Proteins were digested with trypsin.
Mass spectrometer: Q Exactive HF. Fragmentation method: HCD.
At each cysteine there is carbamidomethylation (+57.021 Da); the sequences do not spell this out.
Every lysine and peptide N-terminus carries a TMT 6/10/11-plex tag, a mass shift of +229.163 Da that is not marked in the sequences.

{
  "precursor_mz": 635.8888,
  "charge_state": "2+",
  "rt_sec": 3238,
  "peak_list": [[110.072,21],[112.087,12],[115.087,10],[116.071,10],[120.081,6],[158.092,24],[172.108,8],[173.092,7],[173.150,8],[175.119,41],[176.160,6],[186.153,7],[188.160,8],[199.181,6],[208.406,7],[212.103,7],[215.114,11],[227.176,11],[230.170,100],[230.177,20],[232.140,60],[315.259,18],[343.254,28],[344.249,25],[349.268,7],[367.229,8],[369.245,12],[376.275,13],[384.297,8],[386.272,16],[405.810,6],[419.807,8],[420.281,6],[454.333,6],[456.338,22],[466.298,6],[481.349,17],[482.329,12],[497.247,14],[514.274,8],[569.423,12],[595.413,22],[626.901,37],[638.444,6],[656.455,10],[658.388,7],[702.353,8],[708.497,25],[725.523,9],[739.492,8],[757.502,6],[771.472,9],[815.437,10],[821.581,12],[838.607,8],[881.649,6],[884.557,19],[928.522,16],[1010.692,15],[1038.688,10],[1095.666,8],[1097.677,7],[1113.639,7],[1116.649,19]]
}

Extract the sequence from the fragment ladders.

The precursor ion at m/z 635.8888 carries charge 2+, so its neutral mass is 1269.763 Da.

y series, read from the C-terminus, starting from water plus a proton (19.018):
y1 175.119: +156.101 = R
y? 514.274: +339.155 = residues left unassigned
y? 702.353: +188.079 = tentatively G + M, or S + T, order unknown
y? 815.437: +113.084 = L/I
y? 928.522: +113.085 = L/I
MH+ minus the last y ion: 342.25 = L/I with the terminal +229.16

The b series goes from the N-terminus, and its starting value is a proton (1.007):
b1 343.254: +342.247 = L/I with the terminal +229.16
b2 456.338: +113.084 = L/I
b3 569.423: +113.085 = L/I
b4 656.455: +87.032 = S
b5 757.502: +101.047 = T

The steps fix LLLST<339.155>R, where a mass stands for residues that they leave open. L is written for L/I.

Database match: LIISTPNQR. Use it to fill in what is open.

PNQ weighs 339.154, for the gap of 339.155.
The peptide's calculated mass is 1269.761 Da.

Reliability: near certain, 99%
Peak identities: 112.087 = R-NH3 immonium, 158.092 = y1-NH3+, 175.119 = y1+, 230.170 = whole tag, 315.259 = a1+, 343.254 = b1+, 456.338 = b2+, 497.247 = y4-NH3+, 514.274 = y4+, 569.423 = b3+, 638.444 = b4-H2O+, 656.455 = b4+, 702.353 = y6+, 739.492 = b5-H2O+, 757.502 = b5+, 815.437 = y7+, 928.522 = y8+
Probable co-eluting peptide: RIILLAEGR, 2+, precursor 635.41. Ions: 232.140 = y2+, 658.388 = y6+, 725.523 = b4+, 771.472 = y7+, 838.607 = b5+, 884.557 = y8+, 1038.688 = b7+